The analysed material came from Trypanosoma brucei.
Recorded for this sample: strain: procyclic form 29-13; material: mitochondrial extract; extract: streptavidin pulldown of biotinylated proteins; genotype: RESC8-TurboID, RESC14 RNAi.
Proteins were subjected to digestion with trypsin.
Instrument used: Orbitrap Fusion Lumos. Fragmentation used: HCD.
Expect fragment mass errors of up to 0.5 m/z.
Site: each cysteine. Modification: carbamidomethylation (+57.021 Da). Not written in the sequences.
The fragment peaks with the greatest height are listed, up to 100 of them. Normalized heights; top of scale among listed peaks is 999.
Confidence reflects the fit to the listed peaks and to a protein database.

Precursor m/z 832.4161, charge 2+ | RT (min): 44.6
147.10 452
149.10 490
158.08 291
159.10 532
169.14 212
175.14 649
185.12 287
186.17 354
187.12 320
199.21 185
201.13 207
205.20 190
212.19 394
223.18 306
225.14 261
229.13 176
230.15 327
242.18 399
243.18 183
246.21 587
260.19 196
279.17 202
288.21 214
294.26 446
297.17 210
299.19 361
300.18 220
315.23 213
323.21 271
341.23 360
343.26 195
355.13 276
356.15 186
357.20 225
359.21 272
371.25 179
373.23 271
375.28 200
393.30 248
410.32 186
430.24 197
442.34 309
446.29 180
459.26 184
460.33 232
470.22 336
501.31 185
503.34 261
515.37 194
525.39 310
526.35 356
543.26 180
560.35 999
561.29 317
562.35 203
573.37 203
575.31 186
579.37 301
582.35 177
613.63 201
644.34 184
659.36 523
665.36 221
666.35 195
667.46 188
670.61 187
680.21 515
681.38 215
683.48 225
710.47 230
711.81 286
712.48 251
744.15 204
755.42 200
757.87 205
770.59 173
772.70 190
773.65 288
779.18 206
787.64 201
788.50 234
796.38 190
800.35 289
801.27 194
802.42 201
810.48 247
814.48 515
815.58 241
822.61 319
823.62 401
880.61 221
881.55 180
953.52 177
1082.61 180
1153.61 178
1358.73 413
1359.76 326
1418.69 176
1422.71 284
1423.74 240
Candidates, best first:
1. LKPNEESWTWVM[Oxidation]K (90%)
Modifications: oxidation on M12
Chemical formula: C76H114N18O22S
Calculated monoisotopic mass: 1662.8076 Da
Backbone bonds with an ion: 8 of 12
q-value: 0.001
Protein match: ATP synthase subunit p18, mitochondrial (Tb427.05.1710, P0DPG4)
Location: 113-125
Observed mass: 1662.818 Da
Order not shown by the fragments: L1-K2, P3-E5, S7-W8
Ions assigned: 147.10 (y_1); 159.10 (imm W); 225.14 (b_2-17); 242.18 (b_2); 294.26 (y_2); 375.28 (y_3-18); 393.30 (y_3); 579.37 (y_4); 582.35 (b_5); 680.21 (y_5); 681.38 (y_5 isotope); 711.81 (y_11^2+); 823.62 (precursor-18^2+); 953.52 (y_7); 1082.61 (y_8); 1422.71 (y_11); 1423.74 (y_11 isotope)